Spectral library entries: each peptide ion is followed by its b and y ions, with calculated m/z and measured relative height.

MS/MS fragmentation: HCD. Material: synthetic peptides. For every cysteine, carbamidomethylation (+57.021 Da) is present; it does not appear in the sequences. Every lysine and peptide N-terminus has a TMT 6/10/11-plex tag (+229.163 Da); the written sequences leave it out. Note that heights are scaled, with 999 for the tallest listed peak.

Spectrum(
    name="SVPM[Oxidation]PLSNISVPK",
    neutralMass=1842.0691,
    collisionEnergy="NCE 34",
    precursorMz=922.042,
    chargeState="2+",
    peaks=[(317.202,180,"b1"),(376.276,50,"y1"),(416.271,579,"b2"),(473.328,999,"y2"),(572.397,70,"y3"),(592.366,60,"y9++"),(659.429,160,"y4"),(660.359,90,"b4"),(714.410,130,"y11++"),(763.944,30,"y12++"),(772.513,50,"y5"),(870.496,40,"b6"),(886.556,50,"y6"),(957.528,20,"b7"),(973.588,70,"y7"),(1071.571,20,"b8"),(1183.725,140,"y9"),(1184.655,30,"b9"),(1271.687,30,"b10"),(1370.755,80,"b11"),(1427.813,110,"y11")]
)

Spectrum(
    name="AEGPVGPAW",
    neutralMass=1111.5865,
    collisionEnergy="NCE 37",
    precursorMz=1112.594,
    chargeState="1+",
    peaks=[(205.097,50,"y1"),(276.134,70,"y2"),(301.207,480,"b1"),(373.187,140,"y3"),(430.250,749,"b2"),(487.271,999,"b3"),(529.277,10,"y5"),(584.324,480,"b4"),(626.330,50,"y6"),(683.393,629,"b5"),(740.414,579,"b6"),(837.467,60,"b7"),(908.504,110,"b8")]
)

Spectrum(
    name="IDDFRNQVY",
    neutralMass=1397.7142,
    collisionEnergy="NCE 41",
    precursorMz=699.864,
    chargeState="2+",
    peaks=[(182.081,90,"y1"),(281.150,10,"y2"),(343.254,120,"b1"),(438.742,70,"b5++"),(458.281,310,"b2"),(495.764,50,"b6++"),(559.793,60,"b7++"),(573.308,999,"b3"),(609.327,10,"b8++"),(679.352,50,"y5"),(720.377,200,"b4"),(826.421,579,"y6"),(876.478,20,"b5"),(941.448,130,"y7"),(990.521,30,"b6"),(1056.474,40,"y8")]
)

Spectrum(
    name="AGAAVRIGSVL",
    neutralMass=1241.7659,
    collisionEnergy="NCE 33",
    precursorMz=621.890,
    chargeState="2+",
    peaks=[(132.102,50,"y1"),(231.170,220,"y2"),(301.207,669,"b1"),(358.229,150,"b2"),(375.224,40,"y4"),(378.240,519,"b6++"),(429.266,210,"b3"),(434.782,100,"b7++"),(463.293,110,"b8++"),(488.308,50,"y5"),(500.303,420,"b4"),(506.809,300,"b9++"),(556.343,999,"b10++"),(599.371,380,"b5"),(644.409,80,"y6"),(743.477,100,"y7"),(755.473,40,"b6"),(814.515,140,"y8"),(885.552,110,"y9"),(942.573,579,"y10")]
)

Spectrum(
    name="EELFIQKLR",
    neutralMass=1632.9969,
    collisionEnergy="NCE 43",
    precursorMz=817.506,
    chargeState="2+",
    peaks=[(175.119,529,"y1"),(288.203,80,"y2"),(359.213,629,"b1"),(443.805,20,"y5++"),(488.255,999,"b2"),(517.340,20,"y6++"),(573.882,50,"y7++"),(601.339,609,"b3"),(638.403,30,"y8++"),(645.461,70,"y3"),(673.908,70,"b7++"),(730.450,30,"b8++"),(748.408,559,"b4"),(773.519,110,"y4"),(861.492,210,"b5"),(886.604,90,"y5"),(989.551,110,"b6"),(1033.672,120,"y6"),(1146.756,110,"y7"),(1275.799,100,"y8")]
)